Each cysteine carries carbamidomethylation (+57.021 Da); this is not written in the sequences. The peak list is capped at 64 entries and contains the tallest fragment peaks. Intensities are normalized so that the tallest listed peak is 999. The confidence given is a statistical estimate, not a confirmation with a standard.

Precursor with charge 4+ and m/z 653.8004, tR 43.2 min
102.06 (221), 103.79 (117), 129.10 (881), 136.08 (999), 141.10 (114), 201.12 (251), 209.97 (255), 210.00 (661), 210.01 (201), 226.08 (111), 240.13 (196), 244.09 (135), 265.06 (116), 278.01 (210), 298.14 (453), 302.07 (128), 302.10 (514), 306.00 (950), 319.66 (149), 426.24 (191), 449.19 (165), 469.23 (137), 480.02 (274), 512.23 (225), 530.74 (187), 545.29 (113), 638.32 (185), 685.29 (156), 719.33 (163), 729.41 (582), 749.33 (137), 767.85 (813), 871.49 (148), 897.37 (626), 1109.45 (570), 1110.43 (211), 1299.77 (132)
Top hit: EVKKDGEYEPAEKPDPDTDYMR (highly likely)
Formula: C112H170N28O42S
Calculated mass: 2611.1748 Da
Backbone bonds with an ion: 6 of 21
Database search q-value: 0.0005
Observed mass: 2611.172 Da
Explained peaks: 136.08 -> imm. Y | 767.85 -> y13^2 | 897.37 -> y7 | 1109.45 -> y9 | 298.14 -> int. EPA | 201.12 -> a2 | 512.23 -> y13^3 | 102.06 -> a1 | 426.24 -> int. PAEK | 530.74 -> b9-18^2 | 449.19 -> y7^2 | 719.33 -> y12^2 | 685.29 -> y5 | 469.23 -> y3

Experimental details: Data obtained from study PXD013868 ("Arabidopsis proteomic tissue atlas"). Organism of origin: Arabidopsis thaliana. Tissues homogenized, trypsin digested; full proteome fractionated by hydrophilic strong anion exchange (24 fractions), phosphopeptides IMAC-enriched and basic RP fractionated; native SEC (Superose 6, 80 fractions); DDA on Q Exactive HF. Sample details: strain: Columbia-0; genotype: wild type. Enzyme used for proteolysis: trypsin. Data were collected with HCD fragmentation on Q Exactive HF.